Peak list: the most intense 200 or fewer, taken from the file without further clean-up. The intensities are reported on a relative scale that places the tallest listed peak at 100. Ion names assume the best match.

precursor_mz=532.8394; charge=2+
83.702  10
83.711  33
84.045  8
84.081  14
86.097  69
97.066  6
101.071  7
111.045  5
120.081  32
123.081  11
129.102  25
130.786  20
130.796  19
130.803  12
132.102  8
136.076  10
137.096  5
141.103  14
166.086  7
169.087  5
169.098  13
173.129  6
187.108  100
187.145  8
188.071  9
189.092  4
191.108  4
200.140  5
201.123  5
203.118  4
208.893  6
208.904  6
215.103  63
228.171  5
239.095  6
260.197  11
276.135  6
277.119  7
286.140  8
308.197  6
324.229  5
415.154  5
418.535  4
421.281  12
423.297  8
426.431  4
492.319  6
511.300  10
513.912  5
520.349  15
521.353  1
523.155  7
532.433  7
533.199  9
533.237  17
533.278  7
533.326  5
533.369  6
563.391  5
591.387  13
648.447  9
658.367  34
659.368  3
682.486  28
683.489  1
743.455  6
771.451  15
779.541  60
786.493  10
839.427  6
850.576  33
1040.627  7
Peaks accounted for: 187.108 is a2+; 86.097 is L/I immonium; 215.103 is b2+; 779.541 is y7+; 850.576 is y8+; 682.486 is y6+; 520.349 is internal-PPLLV; 141.103 is internal-AP-CO; 84.081 is K-NH3 immonium; 169.098 is internal-AP; 421.281 is internal-PPLL; 260.197 is y2+; 648.447 is internal-PPLLVK; 286.140 is b3+; 132.102 is y1+; 423.297 is internal-PLLV; 308.197 is internal-PPL; 228.171 is internal-VK; 324.229 is internal-PLL; 683.489 is y6+ isotope; 521.353 is internal-PPLLV isotope
Best candidate: DVAPPLLVKL
Conf.: secure, 99%
Mods: none; Calculated monoisotopic mass: 1063.6641 Da; Precursor mass error: +0.1 ppm; Intensity explained: 50%; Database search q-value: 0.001; Taxon: Homo sapiens; Measured neutral mass: 1063.664 Da; Order not shown by the fragments: D1-V2, P5-V8

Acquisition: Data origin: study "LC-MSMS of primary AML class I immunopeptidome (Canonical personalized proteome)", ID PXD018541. Species of origin: Homo sapiens. Recorded for this sample: material: leukemic blasts; clinical group: acute myeloid leukemia; extract: MHC class I peptides. No protease was used to prepare these peptides. Instrument = Q Exactive HF.